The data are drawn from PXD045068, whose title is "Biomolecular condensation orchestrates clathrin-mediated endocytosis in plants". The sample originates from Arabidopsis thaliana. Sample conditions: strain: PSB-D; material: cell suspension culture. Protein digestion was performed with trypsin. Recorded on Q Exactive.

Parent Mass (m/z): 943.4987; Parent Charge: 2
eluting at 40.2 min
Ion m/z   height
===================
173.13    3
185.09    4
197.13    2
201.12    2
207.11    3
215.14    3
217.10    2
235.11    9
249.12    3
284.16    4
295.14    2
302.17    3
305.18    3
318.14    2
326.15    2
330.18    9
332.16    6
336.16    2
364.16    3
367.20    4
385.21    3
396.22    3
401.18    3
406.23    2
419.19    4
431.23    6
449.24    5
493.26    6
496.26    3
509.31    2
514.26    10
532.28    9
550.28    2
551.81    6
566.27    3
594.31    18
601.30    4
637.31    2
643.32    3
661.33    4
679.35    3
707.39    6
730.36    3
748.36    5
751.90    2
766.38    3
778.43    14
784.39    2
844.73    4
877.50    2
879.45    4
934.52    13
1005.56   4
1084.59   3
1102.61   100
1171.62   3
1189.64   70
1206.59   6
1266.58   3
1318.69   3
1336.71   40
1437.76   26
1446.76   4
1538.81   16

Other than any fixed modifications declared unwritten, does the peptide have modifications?
Nope.

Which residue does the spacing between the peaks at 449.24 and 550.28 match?
The residue matching the gap of 101.04 is threonine (T), residue mass 101.05.

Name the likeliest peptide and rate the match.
{"FSITTFSPAGVAITSTGTK": "99%"}

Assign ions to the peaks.
y3 305.18; y4 406.23; y5 493.26; y6 594.31; y7 707.39; y8 778.43; y9 877.50; y10 934.52; y11 1005.56; y12 1102.61; y12^2+ 551.81; y13 1189.64; y14 1336.71; y15 1437.76; y16 1538.81; b2 235.11; b4 449.24; b5 550.28; b7 784.39; y12-H2O 1084.59; y13-H2O 1171.62; y14-H2O 1318.69; b2-H2O 217.10; b3-H2O 330.18; b4-H2O 431.23; b5-H2O 532.28; b6-H2O 679.35; b7-H2O 766.38; a2 207.11; internal-SI-CO 173.13; internal-SP 185.09; internal-IT-H2O 197.13; internal-SI 201.12; internal-IT 215.14; internal-TF 249.12; internal-SIT-H2O 284.16; internal-SIT 302.17; internal-TFS-H2O 318.14; internal-FSP 332.16; internal-TFS 336.16; internal-PAGVA 396.22; internal-PAGVAI 509.31

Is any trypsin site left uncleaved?
Missed cleavages: none.

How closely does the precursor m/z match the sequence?
The m/z calculates to 943.4989, so the error is -0.2 ppm.